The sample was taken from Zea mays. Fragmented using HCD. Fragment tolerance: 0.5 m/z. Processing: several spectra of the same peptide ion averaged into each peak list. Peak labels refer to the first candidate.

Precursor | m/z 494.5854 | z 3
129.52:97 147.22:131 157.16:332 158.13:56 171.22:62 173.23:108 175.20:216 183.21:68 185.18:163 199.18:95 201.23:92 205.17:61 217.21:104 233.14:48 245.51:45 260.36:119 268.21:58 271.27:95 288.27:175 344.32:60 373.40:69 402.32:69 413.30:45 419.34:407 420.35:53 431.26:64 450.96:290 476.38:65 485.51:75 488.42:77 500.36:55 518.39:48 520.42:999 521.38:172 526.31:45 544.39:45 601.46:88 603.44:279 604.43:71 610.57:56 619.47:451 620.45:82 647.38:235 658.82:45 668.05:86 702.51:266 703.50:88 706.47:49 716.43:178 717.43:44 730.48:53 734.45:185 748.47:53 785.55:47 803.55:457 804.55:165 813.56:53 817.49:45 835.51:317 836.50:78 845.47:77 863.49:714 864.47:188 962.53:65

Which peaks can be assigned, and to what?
{"y1 +R": 175.20, "y2 +L": 288.27, "y4 +TM": 520.42, "y5 +V": 619.47, "y6 +E": 748.47, "y7 +S": 835.51, "y10^2+ +RVE": 610.57, "y11^2+ +D": 668.05, "b4": 518.39, "b5 +E": 647.38, "b6 +S": 734.45, "b7 +E": 863.49, "b8 +V": 962.53, "y1-H2O": 157.16, "y2-NH3": 271.27, "y6-H2O": 730.48, "y7-H2O": 817.49, "b4-H2O": 500.36, "b6-H2O": 716.43, "b7-H2O": 845.47, "y3 or b3": 419.34, "y5-H2O or y10-H2O^2+": 601.46, "y4 13C": 521.38, "y5 13C": 620.45, "y7 13C": 836.50, "b7 13C": 864.47}

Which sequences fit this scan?
FDRVESEVTMLR, very high

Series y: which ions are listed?
y1, y2, y4, y5, y6, y7, y10 and y11.